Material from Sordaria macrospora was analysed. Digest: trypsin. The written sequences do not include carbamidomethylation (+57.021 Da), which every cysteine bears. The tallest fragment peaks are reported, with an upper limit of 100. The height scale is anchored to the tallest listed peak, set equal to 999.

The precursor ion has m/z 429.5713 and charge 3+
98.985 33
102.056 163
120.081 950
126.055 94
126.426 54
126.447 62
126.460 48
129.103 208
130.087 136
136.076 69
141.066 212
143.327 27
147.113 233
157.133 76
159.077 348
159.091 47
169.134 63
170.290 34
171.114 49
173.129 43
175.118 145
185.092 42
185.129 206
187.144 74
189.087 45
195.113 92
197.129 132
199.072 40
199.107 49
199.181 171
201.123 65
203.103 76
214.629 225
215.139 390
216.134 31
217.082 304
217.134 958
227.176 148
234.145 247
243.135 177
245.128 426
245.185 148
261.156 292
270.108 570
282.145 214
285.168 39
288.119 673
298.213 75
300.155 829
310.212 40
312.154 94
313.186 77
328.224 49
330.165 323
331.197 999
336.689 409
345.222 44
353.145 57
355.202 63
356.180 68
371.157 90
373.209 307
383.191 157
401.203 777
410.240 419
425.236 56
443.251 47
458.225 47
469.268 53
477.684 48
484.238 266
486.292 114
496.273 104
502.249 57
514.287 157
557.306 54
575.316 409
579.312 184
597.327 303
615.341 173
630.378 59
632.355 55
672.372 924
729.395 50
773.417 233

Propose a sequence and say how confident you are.
ASEILTPFPPSK
Match confidence: 99%

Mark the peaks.
E immonium = 102.056, F immonium = 120.081, y1-H2O = 129.103, y1-NH3 = 130.087, b2-H2O = 141.066, y1 = 147.113, b2 = 159.077, int(TP-CO) = 171.114, int(PS) = 185.092, int(LT-CO) = 187.144, int(SE-CO) = 189.087, int(PP) = 195.113, int(LT-H2O) = 197.129, int(SE-H2O) = 199.072, int(TP) = 199.107, int(IL-CO) = 199.181, y4(2+) = 214.629, int(LT) = 215.139, y2-H2O = 216.134, int(SE) = 217.082, int(PF-CO) = 217.134, int(IL) = 227.176, y2 = 234.145, int(EI) = 243.135, int(PF) = 245.128, b3-H2O = 270.108, int(PPS) = 282.145, b3 = 288.119, int(ILT-H2O) = 310.212, int(SEI-H2O) = 312.154, y3-H2O = 313.186, int(ILT) = 328.224, int(SEI) = 330.165, y3 = 331.197, y6(2+) = 336.689, a4 = 373.209, b4-H2O = 383.191, b4 = 401.203, y4-H2O = 410.240, int(SEIL) = 443.251, a5 = 486.292, b5-H2O = 496.273, b5 = 514.287, y5-H2O = 557.306, y5 = 575.316, b6-H2O = 597.327, b6 = 615.341, y6 = 672.372, y7 = 773.417

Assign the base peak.
m/z 331.197: y3, the last 3 residues (PSK), charge 1+.

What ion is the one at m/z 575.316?
The ion y5 accounts for m/z 575.316: the last 5 residues (FPPSK), charge 1+.

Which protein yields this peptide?
Uncharacterized protein (SMACR_06648, A0A8S8ZUL5), residues 337 to 348.

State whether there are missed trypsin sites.
Zero missed sites.